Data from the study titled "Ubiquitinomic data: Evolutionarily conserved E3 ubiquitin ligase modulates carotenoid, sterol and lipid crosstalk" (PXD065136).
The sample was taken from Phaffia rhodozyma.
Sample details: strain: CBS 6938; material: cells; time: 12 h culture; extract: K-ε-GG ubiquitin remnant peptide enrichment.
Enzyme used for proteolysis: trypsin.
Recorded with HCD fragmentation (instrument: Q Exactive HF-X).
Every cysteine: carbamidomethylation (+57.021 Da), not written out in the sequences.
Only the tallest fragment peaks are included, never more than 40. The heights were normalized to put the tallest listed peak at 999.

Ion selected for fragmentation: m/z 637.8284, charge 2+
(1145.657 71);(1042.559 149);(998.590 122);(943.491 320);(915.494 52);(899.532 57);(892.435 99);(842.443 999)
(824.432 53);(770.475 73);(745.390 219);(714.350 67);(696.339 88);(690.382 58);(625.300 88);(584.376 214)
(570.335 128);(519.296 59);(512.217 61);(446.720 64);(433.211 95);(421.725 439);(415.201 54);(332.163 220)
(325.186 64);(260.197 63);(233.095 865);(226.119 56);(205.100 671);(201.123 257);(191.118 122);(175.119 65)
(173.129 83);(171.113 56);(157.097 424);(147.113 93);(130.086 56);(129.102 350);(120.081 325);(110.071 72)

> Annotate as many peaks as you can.
147.113 is y1+ +K, 519.296 is y5+, 745.390 is y7+ +PE, 842.443 is y8+ +P, 421.725 is y8++, 943.491 is y9+ +T, 1042.559 is y10+ +V, 233.095 is b2+ +TM, 332.163 is b3+ +V, 433.211 is b4+ +T, 129.102 is y1-H2O+, 130.086 is y1-NH3+, 201.123 is y2-NH3+, 824.432 is y8-H2O+, 415.201 is b4-H2O+, 205.100 is a2+, 512.217 is PPEGM internal, 625.300 is PPEGMI internal

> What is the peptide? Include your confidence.
TMVTPPEGMIAK (confident)
Probably mixed in: KFVESVPQVLK [z=2] - 260.197 is y2+, 584.376 is y5+, 690.382 is b6+, 770.475 is y7+, 915.494 is b8+, 998.590 is y9+, 1145.657 is y10+